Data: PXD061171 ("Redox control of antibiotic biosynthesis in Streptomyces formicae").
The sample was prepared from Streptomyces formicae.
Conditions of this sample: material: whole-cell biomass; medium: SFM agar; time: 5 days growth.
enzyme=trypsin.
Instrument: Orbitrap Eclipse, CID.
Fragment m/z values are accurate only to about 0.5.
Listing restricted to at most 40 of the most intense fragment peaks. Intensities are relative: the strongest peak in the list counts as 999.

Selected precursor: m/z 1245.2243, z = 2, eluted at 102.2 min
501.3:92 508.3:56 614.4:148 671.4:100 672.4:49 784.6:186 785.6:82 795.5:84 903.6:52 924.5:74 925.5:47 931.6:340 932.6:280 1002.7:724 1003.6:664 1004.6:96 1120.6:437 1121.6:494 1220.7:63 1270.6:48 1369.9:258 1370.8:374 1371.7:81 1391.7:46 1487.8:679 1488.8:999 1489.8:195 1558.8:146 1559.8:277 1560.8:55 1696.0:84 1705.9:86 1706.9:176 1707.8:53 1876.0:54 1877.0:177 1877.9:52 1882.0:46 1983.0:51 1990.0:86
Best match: (+304.21)-PVLGLFAPGNVPVEWTGK(+304.21) - almost certain
Calculated monoisotopic mass: 2488.4339 Da
Precursor error: +0.1 ppm
Share of listed intensity explained: 46%
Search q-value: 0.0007
Protein match: Alkaline phosphatase (KY5_4199c, A0A291QCJ4)
Protein's organism: Streptomyces formicae
Observed mass: 2488.434 Da
Order not fixed by the main ion series: P1-V2, P8-N10, P12-V13, W15-T16, G17-K18
Ion assignments:
* 501.3 = b2
* 508.3 = y2
* 614.4 = b3
* 671.4 = b4
* 672.4 = b4 13C
* 784.6 = b5
* 785.6 = b5 13C
* 795.5 = y4
* 903.6 = a6
* 924.5 = y5
* 925.5 = y5 13C
* 931.6 = b6
* 1002.7 = b7
* 1120.6 = y7
* 1270.6 = b10
* 1369.9 = b11
* 1487.8 = y11
* 1558.8 = y12
* 1705.9 = y13
* 1876.0 = y15